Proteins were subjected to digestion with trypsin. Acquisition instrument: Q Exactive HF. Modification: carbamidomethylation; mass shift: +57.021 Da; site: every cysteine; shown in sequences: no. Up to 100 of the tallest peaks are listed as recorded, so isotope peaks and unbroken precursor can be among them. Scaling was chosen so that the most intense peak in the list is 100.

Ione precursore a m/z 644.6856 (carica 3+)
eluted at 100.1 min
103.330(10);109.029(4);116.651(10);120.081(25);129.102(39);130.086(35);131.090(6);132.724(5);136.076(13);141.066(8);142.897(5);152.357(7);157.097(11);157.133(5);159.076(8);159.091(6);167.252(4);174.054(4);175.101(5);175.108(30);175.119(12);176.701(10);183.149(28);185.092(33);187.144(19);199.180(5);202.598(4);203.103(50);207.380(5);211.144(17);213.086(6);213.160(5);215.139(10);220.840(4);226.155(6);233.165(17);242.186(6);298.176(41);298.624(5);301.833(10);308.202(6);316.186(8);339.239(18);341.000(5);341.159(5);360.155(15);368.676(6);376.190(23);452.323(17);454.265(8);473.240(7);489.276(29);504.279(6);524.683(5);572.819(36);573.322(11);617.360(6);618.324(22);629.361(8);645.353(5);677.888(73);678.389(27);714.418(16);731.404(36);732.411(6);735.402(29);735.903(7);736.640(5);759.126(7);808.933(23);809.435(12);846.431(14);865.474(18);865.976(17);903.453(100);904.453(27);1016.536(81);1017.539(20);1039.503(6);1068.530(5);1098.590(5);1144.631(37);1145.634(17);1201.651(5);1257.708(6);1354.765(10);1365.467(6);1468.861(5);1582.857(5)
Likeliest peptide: TTIFDPIKLGDLELSNR
Estimated probability: 99%
Could also be: none
Mods: none
Calculated monoisotopic mass: 1931.0364 Da
Error: -0.7 ppm
Backbone bonds with an ion: 14 of 16
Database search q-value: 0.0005
Measured neutral mass: 1931.035 Da
Peaks accounted for:
120.08 → F immonium
175.11 → a2
175.12 → y1
183.15 → internal-PI-CO
185.09 → b2-H2O
187.14 → internal-TI-CO
203.10 → b2
211.14 → internal-PI
213.09 → internal-DP
215.14 → internal-TI
242.19 → internal-IK
298.18 → b3-H2O
316.19 → b3
339.24 → internal-PIK
360.16 → internal-FDP
376.19 → y3
452.32 → internal-PIKL
454.27 → internal-DPIK
473.24 → internal-IFDP
489.28 → y4
572.82 → y10 2+
573.32 → y10 2+ iso1
618.32 → y5
629.36 → y11 2+
677.89 → y12 2+
678.39 → y12 2+ iso1
731.40 → y6
732.41 → y6 iso1
735.40 → y13 2+
735.90 → y13 2+ iso1
808.93 → y14 2+
809.44 → y14 2+ iso1
846.43 → y7
865.47 → y15 2+
865.98 → y15 2+ iso1
903.45 → y8
904.45 → y8 iso1
1016.54 → y9
1017.54 → y9 iso1
1144.63 → y10
1145.63 → y10 iso1
1201.65 → b11
1257.71 → y11
1354.77 → y12